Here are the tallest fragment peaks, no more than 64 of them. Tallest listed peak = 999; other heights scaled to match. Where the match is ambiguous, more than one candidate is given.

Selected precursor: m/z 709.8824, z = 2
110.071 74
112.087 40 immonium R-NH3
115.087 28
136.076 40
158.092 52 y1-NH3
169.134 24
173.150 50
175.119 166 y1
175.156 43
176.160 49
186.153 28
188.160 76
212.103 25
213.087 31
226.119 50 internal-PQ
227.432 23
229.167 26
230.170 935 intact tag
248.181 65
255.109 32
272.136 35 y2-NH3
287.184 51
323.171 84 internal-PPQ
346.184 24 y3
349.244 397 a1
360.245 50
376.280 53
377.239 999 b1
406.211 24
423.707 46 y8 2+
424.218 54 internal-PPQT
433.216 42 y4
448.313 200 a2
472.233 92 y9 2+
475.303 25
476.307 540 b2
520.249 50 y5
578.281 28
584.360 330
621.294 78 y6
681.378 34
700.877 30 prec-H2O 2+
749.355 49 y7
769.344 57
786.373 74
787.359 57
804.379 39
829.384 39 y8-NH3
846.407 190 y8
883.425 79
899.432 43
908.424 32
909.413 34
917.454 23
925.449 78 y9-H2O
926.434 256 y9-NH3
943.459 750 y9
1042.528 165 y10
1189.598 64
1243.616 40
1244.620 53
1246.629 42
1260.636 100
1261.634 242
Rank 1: [TMT6plex]-FVPPQTSSGNR (very high)
Modifications: a TMT 6/10/11-plex tag on the N-terminus
Formula: C59[13C]4H100N17[15N]O19
Explained intensity: 71%
Bond coverage: 9 of 10
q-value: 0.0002
Source protein: Nipped-B-like protein (NIPBL, Q6KC79)
Protein positions: 155-165
Precursor neutral mass: 1417.750 Da

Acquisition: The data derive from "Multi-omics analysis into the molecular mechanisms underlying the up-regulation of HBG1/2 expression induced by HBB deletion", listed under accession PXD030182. Organism(s): Homo sapiens. The sample: strain: HUDEP2; material: cells; mixed conditions: wild type and HBB knockout. Enzyme used for proteolysis: trypsin. Measured on LTQ Orbitrap (HCD).